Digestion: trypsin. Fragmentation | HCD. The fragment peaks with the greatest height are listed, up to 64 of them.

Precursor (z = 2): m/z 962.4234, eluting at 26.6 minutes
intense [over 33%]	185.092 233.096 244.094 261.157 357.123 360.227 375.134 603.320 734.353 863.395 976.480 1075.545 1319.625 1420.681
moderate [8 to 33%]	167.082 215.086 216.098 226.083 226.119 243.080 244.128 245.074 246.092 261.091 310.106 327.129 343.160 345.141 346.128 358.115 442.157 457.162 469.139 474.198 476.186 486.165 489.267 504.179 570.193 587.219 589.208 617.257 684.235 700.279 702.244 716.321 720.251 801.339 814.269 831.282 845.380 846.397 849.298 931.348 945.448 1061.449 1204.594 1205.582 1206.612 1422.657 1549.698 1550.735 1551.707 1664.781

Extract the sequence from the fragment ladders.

The precursor's neutral mass is 1922.832 Da, given m/z 962.4234 and charge 2+.

y series (read from the C-terminus; start 19.018, water plus a proton):
y2 261.157: +242.139 = a mass that would fit E + L/I, or K + N
y3 360.227: +99.070 = V
y4 489.267: +129.040 = E
y5 603.320: +114.053 = N
y6 734.353: +131.033 = M
y7 863.395: +129.042 = E
y8 976.480: +113.085 = L/I
y9 1075.545: +99.065 = V
y10 1204.594: +129.049 = E
y11 1319.625: +115.031 = D
y12 1420.681: +101.056 = T
Intact peptide (MH+) less the final y ion: 503.16 = a stretch of undetermined residues

The b series goes from the N-terminus, and its starting value is a proton (1.007):
b2 261.091: +260.084 = a mass that would fit E + M
b3 375.134: +114.043 = N
b4 504.179: +129.045 = E
b6 720.251: +216.072 = a mass that would fit D + T, or E + S
b7 849.298: +129.047 = E
b9 1061.449: +212.151 = a mass that would fit L/I + V

These singly charged ions give only part of the sequence: {260.084}NETDEVLEMNEV{242.139}. L is written for L/I.

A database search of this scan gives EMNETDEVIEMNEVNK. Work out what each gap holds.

260.084: EM, 260.083 by calculation
242.139: NK, 242.138 by calculation
Peptide mass: 1922.824 Da (calculated).

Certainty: 99%
Fragment matches: 216.098: int NE-CO; 226.083: int NE-H2O; 233.096: a2; 243.080: b2-H2O; 244.094: int NE; 244.128: y2-NH3; 246.092: int MN; 261.091: b2; 261.157: y2; 327.129: int NET-H2O; 343.160: int NEV; 345.141: int NET; 346.128: int ETD; 357.123: b3-H2O; 360.227: y3; 375.134: b3; 476.186: a4; 486.165: b4-H2O; 489.267: y4; 504.179: b4; 587.219: b5-H2O; 603.320: y5; 702.244: b6-H2O; 720.251: b6; 734.353: y6; 831.282: b7-H2O; 845.380: y7-H2O; 849.298: b7; 863.395: y7; 931.348: b8-NH3; 976.480: y8; 1061.449: b9; 1075.545: y9; 1204.594: y10; 1319.625: y11; 1420.681: y12; 1549.698: y13